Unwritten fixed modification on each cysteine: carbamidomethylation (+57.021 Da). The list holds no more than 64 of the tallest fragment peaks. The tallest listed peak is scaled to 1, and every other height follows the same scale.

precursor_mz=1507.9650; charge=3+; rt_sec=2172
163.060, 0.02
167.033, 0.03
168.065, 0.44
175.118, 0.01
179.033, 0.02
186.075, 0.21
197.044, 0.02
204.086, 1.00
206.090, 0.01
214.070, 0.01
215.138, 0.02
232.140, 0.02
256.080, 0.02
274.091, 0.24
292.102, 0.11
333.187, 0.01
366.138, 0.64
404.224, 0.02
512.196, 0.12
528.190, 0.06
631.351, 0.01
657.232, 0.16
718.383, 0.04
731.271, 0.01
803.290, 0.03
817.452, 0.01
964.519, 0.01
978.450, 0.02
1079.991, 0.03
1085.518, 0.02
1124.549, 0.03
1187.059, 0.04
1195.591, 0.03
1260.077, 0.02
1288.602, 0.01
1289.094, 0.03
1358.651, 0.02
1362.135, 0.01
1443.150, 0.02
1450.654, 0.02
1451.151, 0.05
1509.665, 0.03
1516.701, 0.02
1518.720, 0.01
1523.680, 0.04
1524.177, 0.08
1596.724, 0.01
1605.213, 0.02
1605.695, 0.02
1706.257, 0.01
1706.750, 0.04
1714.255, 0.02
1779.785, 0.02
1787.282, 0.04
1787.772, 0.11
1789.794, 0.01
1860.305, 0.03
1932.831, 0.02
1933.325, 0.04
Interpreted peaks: 168.065 is oxonium HexNAc-2H2O; 175.118 is y1; 186.075 is oxonium HexNAc-H2O; 204.086 is oxonium HexNAc; 215.138 is b2; 232.140 is y2; 274.091 is oxonium NeuAc-H2O; 292.102 is oxonium NeuAc; 333.187 is y3; 366.138 is oxonium HexHexNAc; 404.224 is y4; 512.196 is oxonium HexHexNAcFuc; 528.190 is oxonium Hex2HexNAc; 631.351 is y6; 657.232 is oxonium HexHexNAcNeuAc; 718.383 is y7; 817.452 is y8; 964.519 is y9; 978.450 is y18++; 1085.518 is Y0++; 1124.549 is y10; 1187.059 is Y1++; 1195.591 is y11; 1260.077 is Y1+Fuc++; 1288.602 is Y2++; 1289.094 is Y2++ 13C; 1358.651 is y12; 1450.654 is Y4++; 1451.151 is Y4++ 13C
Match: ITPNNN(HexNAc4Hex5Fuc1NeuAc2)GTYACFVSNLATGR as its M+1 isotope (very likely, 90%)
Explained intensity: 81%
Backbone bonds with an ion: 12 of 19
Order not shown by the fragments: I1-T2, P3-T8, N15-L16

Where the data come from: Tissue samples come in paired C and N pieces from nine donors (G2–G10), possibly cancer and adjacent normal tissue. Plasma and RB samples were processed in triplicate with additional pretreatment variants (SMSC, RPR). The enzyme used for digestion was trypsin. Peptides were fragmented with HCD.